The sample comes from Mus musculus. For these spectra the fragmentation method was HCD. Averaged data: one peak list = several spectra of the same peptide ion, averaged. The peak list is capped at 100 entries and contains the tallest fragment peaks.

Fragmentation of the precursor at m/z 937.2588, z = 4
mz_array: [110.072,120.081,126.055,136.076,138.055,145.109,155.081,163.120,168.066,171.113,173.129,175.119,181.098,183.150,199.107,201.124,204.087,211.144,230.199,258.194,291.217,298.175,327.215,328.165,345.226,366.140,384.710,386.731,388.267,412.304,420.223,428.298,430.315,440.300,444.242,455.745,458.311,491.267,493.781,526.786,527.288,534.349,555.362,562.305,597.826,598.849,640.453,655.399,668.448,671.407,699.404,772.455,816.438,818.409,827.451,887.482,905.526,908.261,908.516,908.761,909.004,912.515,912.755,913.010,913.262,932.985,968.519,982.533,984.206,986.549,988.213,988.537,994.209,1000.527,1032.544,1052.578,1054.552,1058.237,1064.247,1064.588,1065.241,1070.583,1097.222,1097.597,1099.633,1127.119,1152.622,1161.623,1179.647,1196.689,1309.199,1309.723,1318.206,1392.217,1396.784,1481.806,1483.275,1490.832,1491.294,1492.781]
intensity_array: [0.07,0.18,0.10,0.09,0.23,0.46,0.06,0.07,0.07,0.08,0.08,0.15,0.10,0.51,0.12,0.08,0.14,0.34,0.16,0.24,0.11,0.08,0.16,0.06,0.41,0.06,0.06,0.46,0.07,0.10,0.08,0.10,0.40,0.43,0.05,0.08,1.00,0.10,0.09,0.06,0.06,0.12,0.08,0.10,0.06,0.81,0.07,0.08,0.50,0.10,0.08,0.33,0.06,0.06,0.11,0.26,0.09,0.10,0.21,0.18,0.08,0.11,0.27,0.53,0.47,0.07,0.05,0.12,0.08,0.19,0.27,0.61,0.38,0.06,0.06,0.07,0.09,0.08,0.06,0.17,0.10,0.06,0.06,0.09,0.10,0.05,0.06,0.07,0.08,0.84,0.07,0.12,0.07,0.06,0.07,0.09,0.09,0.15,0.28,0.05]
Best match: (itraq4)-ISLPLPTFS(ph)SLNLRETNLESLPLVDTHSK(itraq4)R
Est. probability: 0.35
Lower-ranked matches: (itraq4)-ISLPLPTFSS(ph)LNLRETNLESLPLVDTHSK(itraq4)R (prob. 0.30); (itraq4)-ISLPLPT(ph)FSSLNLRETNLESLPLVDTHSK(itraq4)R (prob. 0.20); (itraq4)-ISLPLPTFSSLNLRET(ph)NLESLPLVDTHSK(itraq4)R (prob. 0.05)
Same sequence; the site is what is uncertain.
Protein match: Vimentin (Vim, P20152) | Residues: 411-440
Peak identities, taking the likeliest candidate:
175.119  y(1)
534.349  y(3)
671.407  y(4)
772.455  y(5)
386.731  y(5) 2+
887.482  y(6)
444.242  y(6) 2+
986.549  y(7)
493.781  y(7) 2+
1099.633  y(8)
1196.689  y(9)
598.849  y(9) 2+
258.194  b(1)
345.226  b(2)
458.311  b(3)
555.362  b(4)
668.448  b(5)
1054.552  b(17) 2+
327.215  b(2)-H2O
440.300  b(3)-H2O
230.199  a(1)
430.315  a(3)
640.453  a(5)
171.113  internal PT-CO
173.129  internal SL-CO
181.098  internal PT-H2O
183.150  internal LP-CO
199.107  internal PT
201.124  internal SL
211.144  internal LP
298.175  internal SLP
110.072  imm H
120.081  imm F
145.109  tag ion